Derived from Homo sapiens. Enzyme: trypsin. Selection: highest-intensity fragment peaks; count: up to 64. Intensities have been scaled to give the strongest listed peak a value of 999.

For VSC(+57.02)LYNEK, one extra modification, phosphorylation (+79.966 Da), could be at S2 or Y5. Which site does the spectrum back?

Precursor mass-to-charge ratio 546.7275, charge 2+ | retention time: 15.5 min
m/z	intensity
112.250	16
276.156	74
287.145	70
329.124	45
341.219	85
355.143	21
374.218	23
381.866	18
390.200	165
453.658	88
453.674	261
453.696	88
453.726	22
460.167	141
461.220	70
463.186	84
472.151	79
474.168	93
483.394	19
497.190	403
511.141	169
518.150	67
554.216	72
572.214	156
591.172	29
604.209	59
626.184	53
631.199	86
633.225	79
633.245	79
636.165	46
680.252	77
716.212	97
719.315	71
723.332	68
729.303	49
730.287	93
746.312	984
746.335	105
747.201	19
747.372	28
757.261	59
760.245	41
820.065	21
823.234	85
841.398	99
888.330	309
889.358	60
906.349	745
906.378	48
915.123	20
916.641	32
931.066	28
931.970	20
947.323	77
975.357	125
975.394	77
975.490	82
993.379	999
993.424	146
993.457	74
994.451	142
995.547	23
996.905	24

Fits Y5, not S2: y6^2 at 453.674, y5 at 746.312 and y6 at 906.349. The position is Y5, as in VSC(+57.02)LY(+79.97)NEK.

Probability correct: 0.99
Annotated peaks: y7 = 993.379 | y5 = 746.312 | y6 = 906.349 | y7^2 = 497.190 | y6-18 = 888.330 | y6^2 = 453.674 | y3 = 390.200 | y7-18 = 975.357 | int(C(+57.02)LY(+79.97)N) = 631.199 | y4 = 633.225 | y2 = 276.156 | b3-18 = 329.124